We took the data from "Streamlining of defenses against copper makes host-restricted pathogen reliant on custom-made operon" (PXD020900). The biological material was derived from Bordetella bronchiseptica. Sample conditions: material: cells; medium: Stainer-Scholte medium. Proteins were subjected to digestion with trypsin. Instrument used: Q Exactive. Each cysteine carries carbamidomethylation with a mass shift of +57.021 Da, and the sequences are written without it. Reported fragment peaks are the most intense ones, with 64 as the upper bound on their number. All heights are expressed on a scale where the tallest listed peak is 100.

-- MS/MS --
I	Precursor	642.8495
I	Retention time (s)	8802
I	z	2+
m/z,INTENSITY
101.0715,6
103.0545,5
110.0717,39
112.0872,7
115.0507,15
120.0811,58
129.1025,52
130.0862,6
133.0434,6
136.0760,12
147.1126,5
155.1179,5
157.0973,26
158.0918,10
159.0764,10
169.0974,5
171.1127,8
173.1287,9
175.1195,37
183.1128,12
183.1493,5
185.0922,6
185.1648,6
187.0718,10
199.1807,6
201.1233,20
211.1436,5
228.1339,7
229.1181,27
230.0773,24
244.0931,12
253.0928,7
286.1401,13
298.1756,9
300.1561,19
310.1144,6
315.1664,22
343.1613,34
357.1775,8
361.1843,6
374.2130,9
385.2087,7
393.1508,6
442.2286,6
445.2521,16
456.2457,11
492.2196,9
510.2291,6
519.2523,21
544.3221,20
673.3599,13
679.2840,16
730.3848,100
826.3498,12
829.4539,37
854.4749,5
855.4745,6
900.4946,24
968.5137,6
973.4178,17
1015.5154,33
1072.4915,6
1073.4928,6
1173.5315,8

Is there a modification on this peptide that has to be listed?
No, none.

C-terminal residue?
The residue is arginine (R).

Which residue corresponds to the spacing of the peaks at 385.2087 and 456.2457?
Difference 71.0370, in line with alanine (A) (residue mass 71.0371).

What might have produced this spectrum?
GVIDAVGEVAAQR, 99%

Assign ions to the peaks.
101.0715: Imm-Q
112.0872: Imm-R-NH3
129.1025: a2
157.0973: b2
158.0918: y1-NH3
159.0764: int(DA-CO)
171.1127: int(AV)
175.1195: y1
187.0718: int(DA)
201.1233: int(ID-CO)
228.1339: int(AVG)
229.1181: int(ID)
286.1401: int(DAV)
300.1561: int(IDA)
357.1775: int(AVGE)
374.2130: y3
385.2087: b4
445.2521: y4
456.2457: b5
544.3221: y5
673.3599: y6
730.3848: y7
829.4539: y8
900.4946: y9
1015.5154: y10
Probably co-isolated: GGDIVGDHTVFFCGTGER (3+, m/z 641.96): b2 115.0507, b3 230.0773, b4 343.1613, y3 361.1843, b5 442.2286, y5 519.2523, y6 679.2840, y7 826.3498, y8 973.4178, y9 1072.4915, y10 1173.5315